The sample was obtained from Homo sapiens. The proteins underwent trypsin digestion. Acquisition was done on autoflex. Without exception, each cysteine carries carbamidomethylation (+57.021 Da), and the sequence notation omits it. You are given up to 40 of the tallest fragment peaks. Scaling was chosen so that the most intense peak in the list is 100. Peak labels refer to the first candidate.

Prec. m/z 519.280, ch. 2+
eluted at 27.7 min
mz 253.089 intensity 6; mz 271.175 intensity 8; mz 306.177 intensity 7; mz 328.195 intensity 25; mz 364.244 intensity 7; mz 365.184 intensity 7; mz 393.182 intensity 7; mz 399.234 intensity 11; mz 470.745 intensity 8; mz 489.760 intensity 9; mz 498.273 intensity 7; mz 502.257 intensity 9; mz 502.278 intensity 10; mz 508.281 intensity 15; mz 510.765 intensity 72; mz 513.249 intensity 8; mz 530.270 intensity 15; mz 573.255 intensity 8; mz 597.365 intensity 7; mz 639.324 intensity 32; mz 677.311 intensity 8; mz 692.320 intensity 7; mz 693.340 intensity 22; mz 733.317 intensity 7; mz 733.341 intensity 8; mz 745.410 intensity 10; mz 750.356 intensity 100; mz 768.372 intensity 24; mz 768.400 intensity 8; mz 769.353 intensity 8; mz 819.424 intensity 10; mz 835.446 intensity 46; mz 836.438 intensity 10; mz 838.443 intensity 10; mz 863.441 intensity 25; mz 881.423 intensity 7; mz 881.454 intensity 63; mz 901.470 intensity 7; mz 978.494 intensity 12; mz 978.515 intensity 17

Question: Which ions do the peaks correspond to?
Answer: 508.281 (y(4)) | 639.324 (y(5) +M) | 768.372 (y(6) +E) | 881.454 (y(7) +L) | 399.234 (b(3) +RLE) | 530.270 (b(4) +M) | 693.340 (b(5) +Y) | 750.356 (b(6) +G) | 863.441 (b(7) +I) | 271.175 (y(2)-NH3) | 328.195 (y(3)-NH3) | 513.249 (b(4)-NH3) | 733.341 (b(6)-NH3) | 502.278 (a(4)) | 835.446 (a(7)) | 510.765 (parent-NH3++)

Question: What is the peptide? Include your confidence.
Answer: RLEMYGIR
Estimated probability: 99%